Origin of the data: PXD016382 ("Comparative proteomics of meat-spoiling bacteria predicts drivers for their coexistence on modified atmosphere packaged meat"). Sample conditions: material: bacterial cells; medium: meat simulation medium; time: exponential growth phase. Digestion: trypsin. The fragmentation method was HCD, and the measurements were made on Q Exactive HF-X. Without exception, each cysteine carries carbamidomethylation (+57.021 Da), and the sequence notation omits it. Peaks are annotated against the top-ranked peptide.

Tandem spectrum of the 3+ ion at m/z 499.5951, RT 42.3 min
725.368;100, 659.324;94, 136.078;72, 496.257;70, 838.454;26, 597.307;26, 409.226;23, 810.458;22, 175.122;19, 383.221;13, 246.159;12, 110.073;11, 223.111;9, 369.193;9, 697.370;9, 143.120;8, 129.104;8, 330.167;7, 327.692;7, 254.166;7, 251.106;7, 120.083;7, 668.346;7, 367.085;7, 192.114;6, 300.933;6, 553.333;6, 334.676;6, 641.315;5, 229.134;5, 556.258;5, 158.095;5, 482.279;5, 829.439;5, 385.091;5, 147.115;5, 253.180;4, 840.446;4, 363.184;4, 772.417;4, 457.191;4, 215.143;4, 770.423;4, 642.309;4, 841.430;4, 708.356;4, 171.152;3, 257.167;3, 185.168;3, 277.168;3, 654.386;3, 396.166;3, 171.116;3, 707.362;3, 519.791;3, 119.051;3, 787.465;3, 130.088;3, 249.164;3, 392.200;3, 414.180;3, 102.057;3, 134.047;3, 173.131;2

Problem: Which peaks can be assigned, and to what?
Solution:
175.122,y(1)
246.159,y(2)
409.226,y(3)
496.257,y(4)
659.324,y(5)
330.167,y(5)++
772.417,y(6)
829.439,y(7)
254.166,b(2)
369.193,b(3)
482.279,b(4)
597.307,b(5)
668.346,b(6)
334.676,b(6)++
725.368,b(7)
363.184,b(7)++
838.454,b(8)
158.095,y(1)-NH3
229.134,y(2)-NH3
392.200,y(3)-NH3
641.315,y(5)-H2O
707.362,b(7)-H2O
697.370,a(7)
810.458,a(8)
143.120,int. GI-CO
171.116,int. GI
223.111,int. YS-CO
251.106,int. YS
136.078,Y immonium

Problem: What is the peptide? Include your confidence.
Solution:
#1 RPDLDAGIYSYAR | secure, 99%

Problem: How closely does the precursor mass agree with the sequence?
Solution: Compared with the calculated m/z (499.5879), the error amounts to +14.4 ppm.